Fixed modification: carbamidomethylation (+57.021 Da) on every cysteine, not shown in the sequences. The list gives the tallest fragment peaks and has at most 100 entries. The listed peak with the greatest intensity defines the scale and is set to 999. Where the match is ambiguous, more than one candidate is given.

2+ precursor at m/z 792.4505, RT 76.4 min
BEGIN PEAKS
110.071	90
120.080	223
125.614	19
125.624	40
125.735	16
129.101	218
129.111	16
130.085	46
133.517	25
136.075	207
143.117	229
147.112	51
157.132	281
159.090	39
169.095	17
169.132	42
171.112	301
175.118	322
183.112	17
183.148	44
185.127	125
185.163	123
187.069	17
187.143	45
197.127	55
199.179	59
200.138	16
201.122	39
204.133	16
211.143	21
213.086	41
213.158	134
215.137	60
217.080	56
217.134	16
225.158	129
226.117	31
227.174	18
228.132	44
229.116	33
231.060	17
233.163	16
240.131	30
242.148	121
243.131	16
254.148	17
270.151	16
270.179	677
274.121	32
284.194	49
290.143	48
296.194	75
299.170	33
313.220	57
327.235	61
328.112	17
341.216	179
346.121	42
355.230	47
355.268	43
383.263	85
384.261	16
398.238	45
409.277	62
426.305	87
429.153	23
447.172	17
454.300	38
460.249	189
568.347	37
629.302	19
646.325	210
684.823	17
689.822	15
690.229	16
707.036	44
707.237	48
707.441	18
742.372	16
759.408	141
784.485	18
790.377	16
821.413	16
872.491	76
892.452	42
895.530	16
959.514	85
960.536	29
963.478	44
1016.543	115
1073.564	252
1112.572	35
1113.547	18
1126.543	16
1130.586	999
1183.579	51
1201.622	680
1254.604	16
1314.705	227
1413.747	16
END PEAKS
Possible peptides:
1. GIVLAGGGSLLWGLDR (secure, 99%)
Modifications: none
Chemical formula: C72H118N20O20
Calculated monoisotopic mass: 1582.8831 Da
Share of listed intensity explained: 69%
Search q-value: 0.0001
Peaks accounted for:
mz,ion
129.111,imm R
143.117,a2
157.132,int. LA-CO
159.090,imm W
171.112,b2
175.118,y1
183.112,int. SL-H2O
185.127,int. LA
185.163,int. IV-CO
199.179,int. LL-CO
201.122,int. SL
213.158,int. IV
227.174,int. LL
229.116,int. LD
242.148,int. LAG
270.179,b3
284.194,int. VLA
290.143,y2
299.170,int. LAGG
341.216,int. VLAG
355.268,a4
383.263,b4
426.305,a5
454.300,b5
460.249,y4
629.302,y5-NH3
646.325,y5
759.408,y6
872.491,y7
959.514,y8
1016.543,y9
1073.564,y10
1112.572,y11-H2O
1130.586,y11
1201.622,y12
1314.705,y13

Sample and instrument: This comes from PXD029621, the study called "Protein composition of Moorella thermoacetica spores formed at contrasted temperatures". Species sampled: Moorella thermoacetica ATCC 39073. Spores lysed by bead beating, proteins given a short SDS-PAGE migration and in-gel trypsin digestion; nanoLC C18 75-min gradient on a Q Exactive Plus, data-dependent HCD, label-free spectral counting. Sample details: strain: ATCC 39073; material: spores; treatment: sporulation at 55 °C; medium: meat liver agar; extract: total spore protein extract. Protease for the digest: trypsin. Instrument: Exactive Plus, HCD.